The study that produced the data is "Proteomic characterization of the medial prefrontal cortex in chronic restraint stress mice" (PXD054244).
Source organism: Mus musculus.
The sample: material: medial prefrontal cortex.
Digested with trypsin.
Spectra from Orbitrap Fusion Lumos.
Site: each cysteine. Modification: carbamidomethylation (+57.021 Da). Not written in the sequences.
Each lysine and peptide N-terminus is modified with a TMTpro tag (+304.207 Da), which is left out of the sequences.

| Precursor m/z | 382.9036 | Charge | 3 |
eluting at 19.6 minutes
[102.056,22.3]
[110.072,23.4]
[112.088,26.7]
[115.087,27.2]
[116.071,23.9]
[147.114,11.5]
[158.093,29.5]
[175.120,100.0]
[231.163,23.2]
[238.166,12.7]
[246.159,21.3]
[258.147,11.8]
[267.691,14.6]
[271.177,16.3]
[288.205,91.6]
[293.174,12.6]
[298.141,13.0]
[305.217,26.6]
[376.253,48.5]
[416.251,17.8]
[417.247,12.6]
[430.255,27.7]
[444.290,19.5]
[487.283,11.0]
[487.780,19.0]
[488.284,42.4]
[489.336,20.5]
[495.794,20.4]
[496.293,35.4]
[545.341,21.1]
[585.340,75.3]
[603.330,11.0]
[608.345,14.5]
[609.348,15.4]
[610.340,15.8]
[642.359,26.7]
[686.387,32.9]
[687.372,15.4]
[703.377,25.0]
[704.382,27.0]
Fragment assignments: {"102.06": "E immonium", "112.09": "R-NH3 immonium", "158.09": "y1-NH3+", "175.12": "y1+", "231.16": "b1++", "271.18": "y2-NH3+", "288.21": "y2+", "293.17": "y5++", "298.14": "int(PAE)", "305.22": "whole tag", "417.25": "y3+", "430.26": "b5++", "488.28": "y4+", "545.34": "b2-NH3+", "585.34": "y5+", "686.39": "y6+"}
Peptide call: RTPAEIR
Confidence in the match: 0.99
Modified residues: only the fixed ones
Formula: C43[13C]7H88N14[15N]2O14
Theoretical neutral mass: 1145.6841 Da
Intensity explained: 54%
Protein match: DnaJ homolog subfamily C member 11 (Dnajc11, Q5U458)
Organism: Mus musculus
Stretches of unproven order: none